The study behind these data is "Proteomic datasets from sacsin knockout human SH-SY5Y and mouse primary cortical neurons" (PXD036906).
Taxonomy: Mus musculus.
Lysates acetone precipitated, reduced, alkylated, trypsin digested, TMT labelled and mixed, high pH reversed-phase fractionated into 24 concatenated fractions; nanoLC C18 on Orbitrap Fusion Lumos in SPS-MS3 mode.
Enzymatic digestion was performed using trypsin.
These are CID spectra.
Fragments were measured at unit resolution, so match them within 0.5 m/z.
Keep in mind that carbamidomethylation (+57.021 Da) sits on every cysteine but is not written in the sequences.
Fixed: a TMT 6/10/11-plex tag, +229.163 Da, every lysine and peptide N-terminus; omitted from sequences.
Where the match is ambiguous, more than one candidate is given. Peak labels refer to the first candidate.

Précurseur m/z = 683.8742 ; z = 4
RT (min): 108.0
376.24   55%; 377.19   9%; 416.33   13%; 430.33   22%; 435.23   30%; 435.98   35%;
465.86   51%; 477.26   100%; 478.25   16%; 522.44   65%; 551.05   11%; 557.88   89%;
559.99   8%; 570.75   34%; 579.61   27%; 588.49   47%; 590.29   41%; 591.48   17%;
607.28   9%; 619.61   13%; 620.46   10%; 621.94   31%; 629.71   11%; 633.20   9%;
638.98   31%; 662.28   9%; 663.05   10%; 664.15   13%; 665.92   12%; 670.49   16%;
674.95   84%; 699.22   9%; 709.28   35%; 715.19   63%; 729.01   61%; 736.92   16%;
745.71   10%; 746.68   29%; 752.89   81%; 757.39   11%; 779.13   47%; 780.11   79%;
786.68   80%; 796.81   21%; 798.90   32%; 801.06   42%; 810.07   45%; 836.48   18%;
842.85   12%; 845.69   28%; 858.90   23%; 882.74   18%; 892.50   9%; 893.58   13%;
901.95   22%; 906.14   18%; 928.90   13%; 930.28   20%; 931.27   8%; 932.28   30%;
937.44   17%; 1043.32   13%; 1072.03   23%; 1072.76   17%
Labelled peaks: {"376.24": "y1 +K", "477.26": "y2 +T", "590.29": "y3 +L", "559.99": "y8(2+)", "588.49": "y9(2+) +G", "638.98": "y10(2+) +T", "810.07": "y13(2+) +QDV", "845.69": "y14(2+) +A", "901.95": "y15(2+) +L", "937.44": "y16(2+) +A", "930.28": "b6", "1043.32": "b7 +L", "729.01": "b11(2+)", "1072.03": "b18(2+)", "757.39": "y5-H2O", "670.49": "b10-H2O(2+)", "798.90": "b13-H2O(2+)", "906.14": "b15-H2O(2+)", "377.19": "y1 13C", "478.25": "y2 13C", "591.48": "y3 13C", "931.27": "b6 13C"}
Plausible peptides: {"LCCPVALAQDVTGTLENALTK": "99%"}
Modifications: only the fixed ones
Formula: C112[13C]8H204N28[15N]2O37S2
Monoisotopic mass: 2731.4654 Da
Error: +0.8 ppm
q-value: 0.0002
From protein: Conserved oligomeric Golgi complex subunit 8 (Cog8, Q9JJA2)
Neutral mass: 2731.468 Da
Residues whose order the peaks leave open: L1-V5, Q9-V11, T14-A18